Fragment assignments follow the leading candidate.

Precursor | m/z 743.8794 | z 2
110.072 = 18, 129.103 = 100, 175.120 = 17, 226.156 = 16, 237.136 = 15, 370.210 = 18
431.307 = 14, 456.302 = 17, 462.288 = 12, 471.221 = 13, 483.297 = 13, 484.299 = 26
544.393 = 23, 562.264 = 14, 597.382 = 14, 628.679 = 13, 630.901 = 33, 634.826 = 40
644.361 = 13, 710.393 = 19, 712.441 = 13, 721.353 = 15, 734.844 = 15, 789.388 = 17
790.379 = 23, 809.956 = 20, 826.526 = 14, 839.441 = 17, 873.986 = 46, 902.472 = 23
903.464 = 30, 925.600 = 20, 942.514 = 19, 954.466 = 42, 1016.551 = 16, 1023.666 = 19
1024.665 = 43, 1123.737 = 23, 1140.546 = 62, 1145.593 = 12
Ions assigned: 110.072 is imm. H; 175.120 is y1+; 562.264 is y9-NH3++; 634.826 is y10++; 710.393 is y6+; 839.441 is y7+; 954.466 is y8+; 1140.546 is y9+
Putative IDs:
#1 AFKWDEHEVVAR - 99%
Modified residues: none; Chemical formula: C68H99N19O19; Calculated monoisotopic mass: 1485.7365 Da; Share of listed intensity explained: 24%; Species: Nitratidesulfovibrio vulgaris

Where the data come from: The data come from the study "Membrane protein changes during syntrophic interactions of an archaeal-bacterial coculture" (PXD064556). Organisms in this study: Nitratidesulfovibrio vulgaris str. Hildenborough and Methanococcus maripaludis S2. Experimental condition: material: whole cells; medium: CCMA medium, anaerobic, 37 °C; time: stationary phase. enzyme=trypsin. Acquisition details: instrument Orbitrap Exploris 480, fragmentation HCD.